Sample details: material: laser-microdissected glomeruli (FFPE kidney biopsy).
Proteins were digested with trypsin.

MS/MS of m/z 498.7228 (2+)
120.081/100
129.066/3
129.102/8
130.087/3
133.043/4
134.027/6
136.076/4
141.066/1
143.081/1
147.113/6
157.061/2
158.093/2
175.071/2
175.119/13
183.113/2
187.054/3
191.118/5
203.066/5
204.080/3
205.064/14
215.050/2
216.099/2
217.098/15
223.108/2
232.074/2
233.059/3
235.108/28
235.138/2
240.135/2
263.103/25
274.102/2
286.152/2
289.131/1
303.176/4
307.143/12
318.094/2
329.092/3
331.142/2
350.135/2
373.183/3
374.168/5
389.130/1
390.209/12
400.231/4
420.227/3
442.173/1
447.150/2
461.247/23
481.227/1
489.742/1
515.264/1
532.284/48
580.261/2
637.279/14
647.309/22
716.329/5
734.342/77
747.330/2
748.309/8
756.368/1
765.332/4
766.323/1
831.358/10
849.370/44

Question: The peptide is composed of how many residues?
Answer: It has 9 residues.

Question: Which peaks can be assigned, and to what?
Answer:
ion	m/z
immonium F	120.081
y_7	734.342
y_5	532.284
y_8	849.370
a_2	235.108
b_2	263.103
y_4	461.247
y_6	647.309
y_1	175.119
y_3	390.209
y_8-18	831.358
y_7-18	716.329
int. DS	203.066
y_2	303.176
y_3-17	373.183
b_4-18	447.150
y_2-17	286.152
b_3	350.135
y_1-17	158.093
int. SQ	216.099
int. SDA	274.102
int. DSD	318.094
int. DS-28	175.071
int. DSDA	389.130
int. AA	143.081

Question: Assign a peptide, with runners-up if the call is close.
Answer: FDSDAASQR (prob. 99%)

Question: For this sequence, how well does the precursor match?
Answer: Error in ppm: +0.2 (calculated m/z 498.7227).

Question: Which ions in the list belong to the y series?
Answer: y1, y2, y3, y4, y5, y6, y7 and y8.

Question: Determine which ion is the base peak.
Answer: The ion observed at m/z 120.081 is immonium F. It represents the immonium ion of phenylalanine.